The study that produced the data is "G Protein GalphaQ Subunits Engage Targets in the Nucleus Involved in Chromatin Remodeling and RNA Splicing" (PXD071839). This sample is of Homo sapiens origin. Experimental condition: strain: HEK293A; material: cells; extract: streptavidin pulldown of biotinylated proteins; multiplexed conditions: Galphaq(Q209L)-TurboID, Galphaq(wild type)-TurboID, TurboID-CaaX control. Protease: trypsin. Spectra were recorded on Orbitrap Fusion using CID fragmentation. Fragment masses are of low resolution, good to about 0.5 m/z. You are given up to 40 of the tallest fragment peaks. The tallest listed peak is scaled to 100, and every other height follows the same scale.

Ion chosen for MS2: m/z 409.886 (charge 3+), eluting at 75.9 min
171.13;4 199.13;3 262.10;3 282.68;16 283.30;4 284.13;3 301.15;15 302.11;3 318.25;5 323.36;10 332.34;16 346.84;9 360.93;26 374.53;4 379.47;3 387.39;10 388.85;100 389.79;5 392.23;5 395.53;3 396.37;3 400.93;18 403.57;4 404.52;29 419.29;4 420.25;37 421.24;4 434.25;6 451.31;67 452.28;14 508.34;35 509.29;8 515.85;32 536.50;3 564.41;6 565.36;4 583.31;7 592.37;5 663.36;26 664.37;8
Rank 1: (+304.21)-DYHFVSR
Est. probability: 95%
Modified residues: a TMTpro tag on the N-terminus | Molecular formula: C50[13C]7H83N13[15N]2O15 | Calculated monoisotopic mass: 1226.6369 Da | Cleavages seen: 5 of 6 | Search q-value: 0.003 | Species: Homo sapiens | Observed mass: 1226.636 Da | Order not shown by the fragments: S6-R7
What each peak is:
| m/z | ion |
|---|---|
| 420.25 | b1 |
| 508.34 | y4 |
| 360.93 | b3^2 or y3 |
| 323.36 | y5^2 |
| 509.29 | y4 iso1 |
| 583.31 | b2 |
| 434.25 | b4^2 |
| 392.23 | a1 |
| 421.24 | b1 iso1 |
| 262.10 | y2 |